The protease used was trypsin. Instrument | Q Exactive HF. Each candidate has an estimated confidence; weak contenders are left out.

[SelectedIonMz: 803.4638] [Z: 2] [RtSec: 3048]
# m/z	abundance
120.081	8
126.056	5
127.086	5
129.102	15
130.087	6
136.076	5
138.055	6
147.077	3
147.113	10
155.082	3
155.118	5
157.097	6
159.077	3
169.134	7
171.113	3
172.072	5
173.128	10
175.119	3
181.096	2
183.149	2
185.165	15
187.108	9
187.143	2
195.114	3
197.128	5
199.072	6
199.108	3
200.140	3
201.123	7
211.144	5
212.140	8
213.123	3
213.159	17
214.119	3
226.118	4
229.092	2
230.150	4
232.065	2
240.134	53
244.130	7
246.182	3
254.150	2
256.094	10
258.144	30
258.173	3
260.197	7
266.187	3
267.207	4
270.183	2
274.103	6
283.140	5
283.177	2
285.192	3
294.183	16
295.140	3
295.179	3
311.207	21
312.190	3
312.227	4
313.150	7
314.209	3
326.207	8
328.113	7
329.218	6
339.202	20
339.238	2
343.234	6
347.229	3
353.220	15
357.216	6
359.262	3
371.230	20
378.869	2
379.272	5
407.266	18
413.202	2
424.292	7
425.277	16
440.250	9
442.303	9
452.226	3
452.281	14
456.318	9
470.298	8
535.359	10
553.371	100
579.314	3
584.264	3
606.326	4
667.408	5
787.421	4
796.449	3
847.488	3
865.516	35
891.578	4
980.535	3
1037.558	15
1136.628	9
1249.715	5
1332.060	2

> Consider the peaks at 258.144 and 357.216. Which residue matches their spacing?
The gap is 99.072, which matches valine (V), residue mass 99.068.

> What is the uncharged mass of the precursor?
First m/z − 1.00728, then × 2: 1604.913 Da.

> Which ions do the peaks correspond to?
  147.113 y1+ +K
  260.197 y2+ +L
  359.262 y3+ +V
  456.318 y4+ +P
  553.371 y5+ +P
  667.408 y6+ +N
  865.516 y8+ +PT
  980.535 y9+ +D
  1037.558 y10+ +G
  1136.628 y11+ +V
  1249.715 y12+ +L
  157.097 b2+ +VG
  258.144 b3+ +T
  357.216 b4+ +V
  470.298 b5+ +L
  130.087 y1-NH3+
  240.134 b3-H2O+
  339.202 b4-H2O+
  452.281 b5-H2O+
  129.102 a2+
  230.150 a3+
  329.218 a4+
  442.303 a5+
  159.077 int. GT
  169.134 int. PV-CO
  171.113 int. PT-CO
  173.128 int. TV-CO
  181.096 int. PT-H2O
  185.165 int. VL-CO
  195.114 int. PP
  197.128 int. PV
  199.108 int. PT
  201.123 int. TV
  213.159 int. VL
  270.183 int. LVG
  294.183 int. PPV
  295.140 int. PTN-H2O
  312.227 int. VLV
  313.150 int. PTN
  314.209 int. TVL
  371.230 int. GTVL
  407.266 int. PPVL
  606.326 int. PTNPPV

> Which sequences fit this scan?
VGTVLVGDPTNPPVLK
Certainty: confident, 99%
Close rivals: none close

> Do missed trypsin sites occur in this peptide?
Missed cleavages: none.